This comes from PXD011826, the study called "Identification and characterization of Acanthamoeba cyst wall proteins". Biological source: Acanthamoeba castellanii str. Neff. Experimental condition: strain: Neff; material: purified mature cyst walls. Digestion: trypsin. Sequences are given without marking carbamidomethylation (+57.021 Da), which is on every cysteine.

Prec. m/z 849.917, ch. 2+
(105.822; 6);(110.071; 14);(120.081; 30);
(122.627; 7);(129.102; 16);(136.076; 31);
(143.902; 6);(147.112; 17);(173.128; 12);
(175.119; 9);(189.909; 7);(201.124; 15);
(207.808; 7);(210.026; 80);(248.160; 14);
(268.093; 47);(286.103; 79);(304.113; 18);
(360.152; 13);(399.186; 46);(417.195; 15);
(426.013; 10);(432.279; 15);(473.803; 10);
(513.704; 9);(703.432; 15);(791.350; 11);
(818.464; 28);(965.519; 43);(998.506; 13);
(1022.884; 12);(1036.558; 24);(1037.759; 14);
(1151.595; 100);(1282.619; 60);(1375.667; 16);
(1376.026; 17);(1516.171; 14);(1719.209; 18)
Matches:
* DTSLMDAFDSALAITK | 99%
Mods: none; Molecular formula: C73H119N17O27S; Calculated mass: 1697.8182 Da; Matched intensity: 60%; Cleavages seen: 10 of 15; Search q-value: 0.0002; Measured neutral mass: 1697.819 Da
Peak identities: 1151.595 (y11), 286.103 (b3-H2O), 1282.619 (y12), 399.186 (b4-H2O), 965.519 (y9), 120.081 (immonium F), 818.464 (y8), 1036.558 (y10), 304.113 (b3), 147.112 (y1), 129.102 (y1-H2O), 703.432 (y7), 432.279 (y4), 417.195 (b4), 201.124 (internal SL), 248.160 (y2), 173.128 (internal SL-CO)